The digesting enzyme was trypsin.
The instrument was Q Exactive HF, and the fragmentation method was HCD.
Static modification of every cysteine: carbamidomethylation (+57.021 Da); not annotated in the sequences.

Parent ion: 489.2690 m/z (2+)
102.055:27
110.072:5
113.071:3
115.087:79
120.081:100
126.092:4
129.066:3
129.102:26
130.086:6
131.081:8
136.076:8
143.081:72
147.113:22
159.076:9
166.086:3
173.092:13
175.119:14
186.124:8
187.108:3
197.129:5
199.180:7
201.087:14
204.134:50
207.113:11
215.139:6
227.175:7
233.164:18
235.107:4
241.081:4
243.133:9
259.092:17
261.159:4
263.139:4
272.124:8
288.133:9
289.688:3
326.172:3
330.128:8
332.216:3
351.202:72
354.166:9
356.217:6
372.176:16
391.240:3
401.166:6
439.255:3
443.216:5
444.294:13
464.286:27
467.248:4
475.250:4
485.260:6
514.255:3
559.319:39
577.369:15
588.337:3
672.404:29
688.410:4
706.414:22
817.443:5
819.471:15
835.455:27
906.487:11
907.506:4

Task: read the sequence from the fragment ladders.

For precursor m/z 489.2690 and charge 2+: neutral mass 976.523 Da.

Reading the y ions from the C-terminus, with water plus a proton (19.018) as the start:
y1 147.113: +128.095 = K
y2 204.134: +57.021 = G
y3 351.202: +147.068 = F
y4 464.286: +113.084 = L/I
y5 577.369: +113.083 = L/I
y6 706.414: +129.045 = E
y7 835.455: +129.041 = E
y8 906.487: +71.032 = A
The whole peptide (MH+) lies 71.04 above the last y ion, matching A

Series: b; read from: N-terminus; start: a proton (1.007):
b2 143.081: +142.074 = maybe A + A
b3 272.124: +129.043 = E
b4 401.166: +129.042 = E
b5 514.255: +113.089 = L/I

So the match is AAEEIIFGK, and its mass works out to 976.523 Da. The masses do not tell L from I, so that choice is not read from the ladders.

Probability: 0.99
What each peak is: 120.08 (Imm-F); 115.09 (a2); 351.20 (y3); 143.08 (b2); 204.13 (y2); 464.29 (y4); 835.46 (y7); 102.06 (Imm-E); 129.10 (y1-H2O); 147.11 (y1); 706.41 (y6); 233.16 (internal IF-CO); 259.09 (internal EE); 372.18 (internal EEI); 577.37 (y5); 201.09 (internal AE); 173.09 (internal AE-CO); 906.49 (y8); 243.13 (internal EI); 354.17 (internal EEI-H2O); 272.12 (b3); 330.13 (internal AEE); 186.12 (y2-H2O); 199.18 (internal II-CO); 227.18 (internal II); 215.14 (internal EI-CO); 130.09 (y1-NH3); 356.22 (internal EII); 401.17 (b4); 485.26 (internal EEII); 443.22 (internal AEEI); 817.44 (y7-H2O); 241.08 (internal EE-H2O); 261.16 (internal IF); 514.26 (b5); 187.11 (y2-NH3)